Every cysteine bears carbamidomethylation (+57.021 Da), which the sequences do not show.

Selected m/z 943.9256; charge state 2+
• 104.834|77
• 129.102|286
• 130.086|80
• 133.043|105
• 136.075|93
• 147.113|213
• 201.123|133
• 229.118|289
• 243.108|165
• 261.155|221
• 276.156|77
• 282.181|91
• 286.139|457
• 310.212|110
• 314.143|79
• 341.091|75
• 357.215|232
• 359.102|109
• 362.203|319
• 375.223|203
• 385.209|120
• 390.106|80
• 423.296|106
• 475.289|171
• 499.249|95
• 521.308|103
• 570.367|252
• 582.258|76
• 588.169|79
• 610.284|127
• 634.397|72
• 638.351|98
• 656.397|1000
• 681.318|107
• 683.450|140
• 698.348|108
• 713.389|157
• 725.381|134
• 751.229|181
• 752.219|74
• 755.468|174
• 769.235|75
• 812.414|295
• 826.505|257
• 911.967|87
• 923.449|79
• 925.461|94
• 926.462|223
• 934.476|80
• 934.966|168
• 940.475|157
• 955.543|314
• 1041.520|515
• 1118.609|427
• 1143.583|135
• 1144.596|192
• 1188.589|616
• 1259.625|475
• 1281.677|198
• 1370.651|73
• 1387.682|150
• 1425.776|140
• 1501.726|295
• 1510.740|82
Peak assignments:
ion	m/z
y1-H2O	129.102
y1-NH3	130.086
imm(C(cam))	133.043
imm(Y)	136.075
y1	147.113
y2	276.156
int. PAI	282.181
y3-H2O	357.215
b3-H2O	359.102
y3	375.223
int. CN(+0.98)N	390.106
b5-H2O	588.169
y6	656.397
b6-H2O	751.229
b6-NH3	752.219
y7	755.468
y8	826.505
y9	955.543
y10	1118.609
y11	1281.677
y13	1510.740
Sequence: ESCN(+0.98)NYYEAVPAIVEK
Estimated confidence: good
Alternative assignments: ESCNN(+0.98)YYEAVPAIVEK - speculative
Too few site-determining ions to place the modification firmly.
PTMs: deamidation on N4
Error: -2.0 ppm
Backbone bonds with an ion: 10 of 15
From protein: Pyruvate:ferredoxin (Flavodoxin) oxidoreductase (nifJ, A0AAQ0LLQ6)
Position in protein: 232-247
Neutral mass: 1885.837 Da

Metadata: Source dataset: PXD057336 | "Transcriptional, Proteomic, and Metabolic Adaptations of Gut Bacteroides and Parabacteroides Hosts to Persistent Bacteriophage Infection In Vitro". Peptides were produced with trypsin as the protease. Instrument: Orbitrap Exploris 480 (fragmentation by HCD).